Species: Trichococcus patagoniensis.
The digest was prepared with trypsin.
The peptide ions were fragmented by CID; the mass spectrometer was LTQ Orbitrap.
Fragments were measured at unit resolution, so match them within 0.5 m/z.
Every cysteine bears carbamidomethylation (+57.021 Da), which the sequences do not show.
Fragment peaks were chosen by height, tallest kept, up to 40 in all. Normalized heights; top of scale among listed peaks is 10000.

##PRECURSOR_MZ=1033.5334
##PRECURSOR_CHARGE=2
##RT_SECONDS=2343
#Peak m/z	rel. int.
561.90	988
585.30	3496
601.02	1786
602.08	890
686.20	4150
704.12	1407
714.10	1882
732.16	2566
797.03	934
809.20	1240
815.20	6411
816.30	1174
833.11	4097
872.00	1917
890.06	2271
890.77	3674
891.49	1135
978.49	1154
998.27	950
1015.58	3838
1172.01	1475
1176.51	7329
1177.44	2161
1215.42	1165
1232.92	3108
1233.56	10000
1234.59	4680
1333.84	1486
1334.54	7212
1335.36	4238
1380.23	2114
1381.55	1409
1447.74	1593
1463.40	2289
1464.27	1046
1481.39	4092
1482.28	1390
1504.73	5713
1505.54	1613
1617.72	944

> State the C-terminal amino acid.
Arginine [R].

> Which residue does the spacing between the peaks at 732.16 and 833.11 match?
A difference of 100.95 is observed; it matches threonine (T), residue mass 101.05.

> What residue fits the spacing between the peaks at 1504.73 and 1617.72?
Measured gap 112.99 versus residue mass 113.08: a match to leucine or isoleucine (L/I).

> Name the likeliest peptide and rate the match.
EGVYLGLTGPTYETPAEIR (almost certain, 99%)

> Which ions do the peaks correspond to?
561.90,b5
585.30,y5
601.02,b6-18
602.08,b6-18 M+1
686.20,y6
704.12,a7
714.10,b7-18
732.16,b7
809.20,y15^2+
815.20,y7
816.30,y7 M+1
833.11,b8
890.77,y16^2+
978.49,y8
1176.51,y10
1177.44,y10 M+1
1215.42,y11-18
1233.56,y11
1234.59,y11 M+1
1334.54,y12
1335.36,y12 M+1
1447.74,y13
1481.39,b14
1482.28,b14 M+1
1504.73,y14
1505.54,y14 M+1
1617.72,y15

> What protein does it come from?
Purine nucleoside phosphorylase (C8U37_10758, A0A2T5ILJ2), residues 182 to 200.

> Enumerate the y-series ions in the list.
y5, y6, y7, y8, y10, y11, y12, y13, y14, y15 and y16.

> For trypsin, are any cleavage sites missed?
Missed cleavages: none.